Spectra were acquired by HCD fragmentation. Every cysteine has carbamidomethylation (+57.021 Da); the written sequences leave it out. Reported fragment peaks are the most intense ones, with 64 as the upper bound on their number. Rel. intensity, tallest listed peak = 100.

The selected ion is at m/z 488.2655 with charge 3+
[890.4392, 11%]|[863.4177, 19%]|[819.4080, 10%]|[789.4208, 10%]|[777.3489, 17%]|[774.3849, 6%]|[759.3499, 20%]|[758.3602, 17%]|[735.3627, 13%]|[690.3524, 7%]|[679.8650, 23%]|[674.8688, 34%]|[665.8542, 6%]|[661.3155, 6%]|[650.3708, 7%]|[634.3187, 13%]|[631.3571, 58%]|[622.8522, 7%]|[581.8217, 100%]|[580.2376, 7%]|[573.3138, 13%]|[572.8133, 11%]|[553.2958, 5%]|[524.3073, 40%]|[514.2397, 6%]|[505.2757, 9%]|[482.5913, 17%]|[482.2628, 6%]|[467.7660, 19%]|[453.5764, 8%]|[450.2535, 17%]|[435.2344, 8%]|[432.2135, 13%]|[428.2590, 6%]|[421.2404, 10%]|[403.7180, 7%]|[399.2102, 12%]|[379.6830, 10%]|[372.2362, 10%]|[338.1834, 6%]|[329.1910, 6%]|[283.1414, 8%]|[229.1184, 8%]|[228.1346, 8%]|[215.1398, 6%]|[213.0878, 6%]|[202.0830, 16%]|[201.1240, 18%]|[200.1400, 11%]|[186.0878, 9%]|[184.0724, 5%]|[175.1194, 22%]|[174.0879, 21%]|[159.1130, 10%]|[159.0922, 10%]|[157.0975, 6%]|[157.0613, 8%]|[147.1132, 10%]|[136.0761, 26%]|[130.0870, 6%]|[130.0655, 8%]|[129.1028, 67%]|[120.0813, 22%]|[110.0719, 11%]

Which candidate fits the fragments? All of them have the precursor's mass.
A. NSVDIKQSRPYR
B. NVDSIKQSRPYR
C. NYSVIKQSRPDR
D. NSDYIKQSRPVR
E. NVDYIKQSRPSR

Answer: A

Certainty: 99%
Peak annotations: 175.12 is y1+, 338.18 is y2+, 435.23 is y3+, 403.72 is y6++, 467.77 is y7++, 524.31 is y8++, 581.82 is y9++, 631.36 is y10++, 421.24 is y10+++, 674.87 is y11++, 450.25 is y11+++, 202.08 is b2+, 572.81 is y9-H2O++, 573.31 is y9-NH3++, 184.07 is b2-H2O+, 283.14 is b3-H2O+, 174.09 is a2+, 482.26 is parent-H2O+++, 482.59 is parent-NH3+++, 201.12 is internal DI-CO, 229.12 is internal DI, 136.08 is imm Y